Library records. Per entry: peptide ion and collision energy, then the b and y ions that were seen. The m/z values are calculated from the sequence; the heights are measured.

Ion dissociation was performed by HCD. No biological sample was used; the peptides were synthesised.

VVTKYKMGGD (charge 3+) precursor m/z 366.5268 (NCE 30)
134.045	230	y(1)
191.066	100	y(2)
199.144	80	b(2)
248.088	90	y(3)
379.128	210	y(4)
399.694	400	y(7)(2+)
450.218	470	y(8)(2+)
499.752	250	y(9)(2+)
507.223	360	y(5)
670.286	999	y(6)
798.381	320	y(7)
899.429	140	y(8)

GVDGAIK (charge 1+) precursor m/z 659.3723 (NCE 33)
147.113	470	y(1)
157.097	150	b(2)
260.197	749	y(2)
272.124	190	b(3)
329.146	120	b(4)
331.234	160	y(3)
388.255	769	y(4)
400.183	999	b(5)
503.282	410	y(5)
513.267	130	b(6)
602.351	30	y(6)

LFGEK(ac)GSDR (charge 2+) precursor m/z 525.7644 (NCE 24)
175.119	30	y(1)
261.160	290	b(2)
302.656	20	y(5)(2+)
318.181	50	b(3)
367.177	10	y(6)(2+)
377.178	20	y(3)
395.688	170	y(7)(2+)
434.199	190	y(4)
447.224	40	b(4)
469.222	430	y(8)(2+)
604.305	170	y(5)
617.329	40	b(5)
733.348	60	y(6)
790.369	999	y(7)
937.437	100	y(8)

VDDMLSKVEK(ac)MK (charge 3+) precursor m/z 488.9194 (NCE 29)
147.113	50	y(1)
215.103	80	b(2)
278.153	30	y(2)
330.130	50	b(3)
402.736	30	y(6)(2+)
446.252	80	y(7)(2+)
448.259	50	y(3)
502.794	130	y(8)(2+)
568.314	170	y(9)(2+)
577.301	70	y(4)
625.828	430	y(10)(2+)
676.370	130	y(5)
683.341	999	y(11)(2+)
789.381	20	b(7)
804.465	60	y(6)
891.497	210	y(7)
1004.581	60	y(8)

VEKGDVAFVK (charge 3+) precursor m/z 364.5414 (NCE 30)
147.113	999	y(1)
197.128	110	y(3)(2+)
229.118	130	b(2)
232.647	30	y(4)(2+)
246.181	759	y(2)
265.134	170	b(5)(2+)
393.250	559	y(3)
414.235	60	b(4)
432.253	250	y(8)(2+)
464.287	609	y(4)
496.774	40	y(9)(2+)
529.262	390	b(5)
563.355	170	y(5)
628.330	150	b(6)
678.382	70	y(6)
699.367	120	b(7)
735.404	809	y(7)
846.436	80	b(8)

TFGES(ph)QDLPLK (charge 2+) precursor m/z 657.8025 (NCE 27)
147.113	160	y(1)
249.123	509	b(2)
260.197	80	y(2)
306.145	110	b(3)
357.250	839	y(3)
435.187	70	b(4)
470.334	200	y(4)
533.744	70	y(9)(2+)
585.361	80	y(5)
607.279	250	y(10)(2+)
713.419	60	y(6)
845.271	100	b(7)
880.418	180	y(7)
958.355	70	b(8)
1066.482	999	y(9)

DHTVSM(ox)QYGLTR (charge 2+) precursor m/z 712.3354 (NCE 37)
175.119	160	y(1)
253.093	999	b(2)
276.167	40	y(2)
354.141	240	b(3)
389.251	20	y(3)
446.272	60	y(4)
453.209	20	b(4)
609.336	60	y(5)
737.394	70	y(6)
884.429	20	y(7)
971.461	80	y(8)
1070.530	40	y(9)
1171.578	50	y(10)

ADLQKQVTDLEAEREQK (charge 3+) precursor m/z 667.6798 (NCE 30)
187.071	195	b(2)
275.171	261	y(2)
300.155	348	b(3)
428.214	261	b(4)
556.309	109	b(5)
556.801	22	b(10)(2+)
659.336	65	y(11)(2+)
689.358	43	y(5)
723.365	782	y(12)(2+)
787.413	999	y(13)(2+)
851.442	261	y(14)(2+)
863.934	304	b(15)(2+)
907.984	109	y(15)(2+)
927.963	586	b(16)(2+)
965.497	43	y(16)(2+)
1445.723	22	y(12)

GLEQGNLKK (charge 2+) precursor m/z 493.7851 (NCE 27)
147.113	310	y(1)
171.113	829	b(2)
275.208	180	y(2)
300.155	150	b(3)
344.211	40	y(6)(2+)
388.292	60	y(3)
408.732	579	y(7)(2+)
428.214	50	b(4)
465.274	220	y(8)(2+)
502.335	60	y(4)
559.356	579	y(5)
599.278	20	b(6)
687.415	669	y(6)
712.362	90	b(7)
816.457	999	y(7)
840.457	30	b(8)